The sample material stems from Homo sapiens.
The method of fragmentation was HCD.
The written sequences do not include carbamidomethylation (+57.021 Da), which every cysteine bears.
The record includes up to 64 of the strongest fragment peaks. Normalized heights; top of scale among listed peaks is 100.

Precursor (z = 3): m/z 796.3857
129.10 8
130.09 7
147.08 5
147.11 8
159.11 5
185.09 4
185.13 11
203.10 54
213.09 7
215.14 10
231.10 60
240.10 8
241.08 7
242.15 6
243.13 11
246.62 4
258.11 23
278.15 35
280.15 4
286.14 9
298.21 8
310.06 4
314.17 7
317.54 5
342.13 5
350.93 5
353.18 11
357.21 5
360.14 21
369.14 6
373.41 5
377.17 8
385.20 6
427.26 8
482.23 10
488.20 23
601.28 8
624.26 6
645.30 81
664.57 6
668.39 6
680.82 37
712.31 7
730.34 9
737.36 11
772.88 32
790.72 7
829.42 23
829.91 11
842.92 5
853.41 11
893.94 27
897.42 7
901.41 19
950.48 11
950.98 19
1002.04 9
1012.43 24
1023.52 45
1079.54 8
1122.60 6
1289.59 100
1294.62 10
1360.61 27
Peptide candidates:
1) TEEQLEIALAPYQHLEEDMK, 99%
Molecular formula: C104H163N25O37S | Monoisotopic mass: 2386.1362 Da | Intensity explained: 74% | Backbone bonds with an ion: 12 of 19 | Organism: Homo sapiens | Residues the ladder does not order: T1-E2, P11-Q13, H14-D18
Fragment ions:
y(1)	147.11
y(2)	278.15
y(7)	901.41
y(10)	1289.59
y(10)++	645.30
y(11)	1360.61
y(11)++	680.82
y(12)++	737.36
y(13)++	772.88
y(14)++	829.42
y(15)++	893.94
y(16)++	950.48
b(2)	231.10
b(3)	360.14
b(4)	488.20
b(5)	601.28
y(1)-H2O	129.10
y(1)-NH3	130.09
y(8)-NH3	1012.43
b(2)-H2O	213.09
b(3)-H2O	342.13
b(6)-H2O	712.31
b(8)-NH3	897.42
a(2)	203.10
prec-NH3+++	790.72
IA internal	185.13
LE-CO internal	215.14
EQ-H2O internal	240.10
QL internal	242.15
LE internal	243.13
EQ internal	258.11
IAL internal	298.21
EIA internal	314.17
LEIA internal	427.26